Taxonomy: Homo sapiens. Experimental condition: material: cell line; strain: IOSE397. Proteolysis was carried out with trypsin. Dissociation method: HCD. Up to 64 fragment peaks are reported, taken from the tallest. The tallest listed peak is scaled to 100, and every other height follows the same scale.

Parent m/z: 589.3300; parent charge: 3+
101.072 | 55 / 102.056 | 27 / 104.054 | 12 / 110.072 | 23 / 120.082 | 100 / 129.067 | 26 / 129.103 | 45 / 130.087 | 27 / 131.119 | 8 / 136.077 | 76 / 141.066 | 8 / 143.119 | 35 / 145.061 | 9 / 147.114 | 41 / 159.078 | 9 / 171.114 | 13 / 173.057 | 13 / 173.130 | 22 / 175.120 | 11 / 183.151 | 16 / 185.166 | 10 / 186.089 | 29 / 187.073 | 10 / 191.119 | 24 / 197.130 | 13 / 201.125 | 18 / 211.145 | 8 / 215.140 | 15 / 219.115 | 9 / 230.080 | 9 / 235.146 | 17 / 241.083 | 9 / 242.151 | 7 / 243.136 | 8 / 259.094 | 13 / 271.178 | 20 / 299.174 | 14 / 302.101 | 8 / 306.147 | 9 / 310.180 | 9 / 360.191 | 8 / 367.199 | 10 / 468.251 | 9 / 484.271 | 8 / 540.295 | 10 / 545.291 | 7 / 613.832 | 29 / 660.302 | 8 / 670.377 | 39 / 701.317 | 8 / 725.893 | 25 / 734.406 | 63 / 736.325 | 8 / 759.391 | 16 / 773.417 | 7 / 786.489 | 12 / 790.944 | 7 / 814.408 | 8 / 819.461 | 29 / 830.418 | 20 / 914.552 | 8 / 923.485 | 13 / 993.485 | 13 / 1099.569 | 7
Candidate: GAGLQLFRPSGITTGYK (99%)
Modified residues: none | Chemical formula: C80H128N22O23 | Theoretical neutral mass: 1764.9523 Da | Mass error: +9.0 ppm | Explained intensity: 65% | Taxon: Homo sapiens | Precursor neutral mass: 1764.968 Da
Explained peaks:
- imm F, 120.082
- imm Y, 136.077
- y13++, 734.406
- a2, 101.072
- y1-H2O, 129.103
- y1, 147.114
- y12++, 670.377
- int GL-CO, 143.119
- y11++, 613.832
- b3, 186.089
- y15++, 819.461
- y1-NH3, 130.087
- b2, 129.067
- y13-NH3++, 725.893
- a4, 271.178
- int IT, 215.140
- b4, 299.174
- int GL, 171.114
- int IT-H2O, 197.130
- y9, 923.485
- y3, 367.199
- y10++, 540.295
- y4, 468.251
- int TG, 159.078
- y2, 310.180
- int SG, 145.061
- int TG-H2O, 141.066
- int LQ, 242.151
- y14++, 790.944